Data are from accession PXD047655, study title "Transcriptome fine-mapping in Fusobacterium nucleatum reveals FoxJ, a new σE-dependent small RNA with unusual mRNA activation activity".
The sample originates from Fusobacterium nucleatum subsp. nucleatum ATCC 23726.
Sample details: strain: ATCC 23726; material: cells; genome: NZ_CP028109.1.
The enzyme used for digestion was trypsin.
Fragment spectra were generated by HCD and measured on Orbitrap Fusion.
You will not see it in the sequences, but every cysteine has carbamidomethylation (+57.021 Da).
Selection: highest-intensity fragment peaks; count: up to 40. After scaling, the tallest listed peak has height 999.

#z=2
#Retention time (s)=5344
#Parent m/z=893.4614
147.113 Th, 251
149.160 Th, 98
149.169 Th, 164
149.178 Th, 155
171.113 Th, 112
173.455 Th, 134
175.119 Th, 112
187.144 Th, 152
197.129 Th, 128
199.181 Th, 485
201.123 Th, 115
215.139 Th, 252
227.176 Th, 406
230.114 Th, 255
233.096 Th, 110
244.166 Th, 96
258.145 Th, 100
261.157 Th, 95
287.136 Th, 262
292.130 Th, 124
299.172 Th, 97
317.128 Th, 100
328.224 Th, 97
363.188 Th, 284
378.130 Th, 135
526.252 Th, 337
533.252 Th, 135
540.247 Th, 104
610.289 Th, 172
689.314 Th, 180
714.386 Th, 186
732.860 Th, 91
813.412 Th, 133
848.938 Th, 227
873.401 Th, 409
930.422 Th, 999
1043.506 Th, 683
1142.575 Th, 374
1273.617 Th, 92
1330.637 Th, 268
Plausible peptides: {"LLTQGMVLGPSYYSEK": "99%"}
Calculated mass: 1784.9019 Da | Share of listed intensity explained: 72% | Backbone bonds with an ion: 12 of 15 | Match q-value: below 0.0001 | From protein: Leucine--tRNA ligase (leuS, Q8RIQ3) | Residues: 565-580 | Taxon: Fusobacterium nucleatum
Interpreted peaks: y1 at 147.113, int LG at 171.113, int LT-CO at 187.144, int LT-H2O at 197.129, a2 at 199.181, int LT at 215.139, b2 at 227.176, int TQ at 230.114, y2-H2O at 258.145, int TQG at 287.136, int QGM at 317.128, b3 at 328.224, y3 at 363.188, y4 at 526.252, y5 at 689.314, y7 at 873.401, y8 at 930.422, y9 at 1043.506, y10 at 1142.575, y11 at 1273.617, y12 at 1330.637